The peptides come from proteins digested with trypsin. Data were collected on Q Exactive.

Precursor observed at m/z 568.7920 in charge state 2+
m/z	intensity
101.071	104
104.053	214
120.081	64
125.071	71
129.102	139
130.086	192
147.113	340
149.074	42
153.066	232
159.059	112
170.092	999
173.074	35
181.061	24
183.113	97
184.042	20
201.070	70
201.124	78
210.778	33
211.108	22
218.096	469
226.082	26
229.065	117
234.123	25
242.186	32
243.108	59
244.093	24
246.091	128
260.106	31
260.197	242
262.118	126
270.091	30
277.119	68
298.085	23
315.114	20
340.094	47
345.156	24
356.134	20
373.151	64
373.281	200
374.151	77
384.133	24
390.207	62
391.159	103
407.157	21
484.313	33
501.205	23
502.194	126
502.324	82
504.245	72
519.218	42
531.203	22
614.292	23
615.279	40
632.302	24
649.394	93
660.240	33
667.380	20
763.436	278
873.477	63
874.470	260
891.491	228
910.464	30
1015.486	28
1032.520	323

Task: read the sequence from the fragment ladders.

The precursor at m/z 568.7920, charge 2+, has a neutral mass of 1135.569 Da.

y fragments, read from the C-terminus, starting with one water and one proton (19.018):
y1 147.113: +128.095 = K
y2 260.197: +113.084 = L/I
y3 373.281: +113.084 = L/I
y4 502.324: +129.043 = E
y5 649.394: +147.070 = F
y6 763.436: +114.042 = N
y7 891.491: +128.055 = Q
Gap between the last y ion and the whole peptide (MH+): 245.09 = perhaps M + N (order unknown)

b series, read from the N-terminus, starting from a proton (1.007):
b2 246.091: +245.084 = perhaps M + N (order unknown)
b3 374.151: +128.060 = Q

From these steps alone: <245.084>QNFELLK. Any L could be I.

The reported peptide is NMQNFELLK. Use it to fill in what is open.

245.084: NM, 245.083 by calculation
Calculated mass 1135.570 Da; observed 1135.569 Da.

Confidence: 99%
Ion assignments: immonium Q 101.07 | immonium M 104.05 | immonium F 120.08 | y1-H2O 129.10 | y1-NH3 130.09 | y1 147.11 | a2 218.10 | b2-NH3 229.07 | internal NF-CO 234.12 | y2-H2O 242.19 | internal QN 243.11 | b2 246.09 | internal MQ 260.11 | y2 260.20 | internal NF 262.12 | internal FE 277.12 | b3-H2O 356.13 | internal NFE-H2O 373.15 | y3 373.28 | b3 374.15 | internal NFE 391.16 | y4-H2O 484.31 | y4 502.32 | internal NFEL 504.25 | internal QNFE 519.22 | y5 649.39 | y6 763.44 | y7-H2O 873.48 | y7-NH3 874.47 | y7 891.49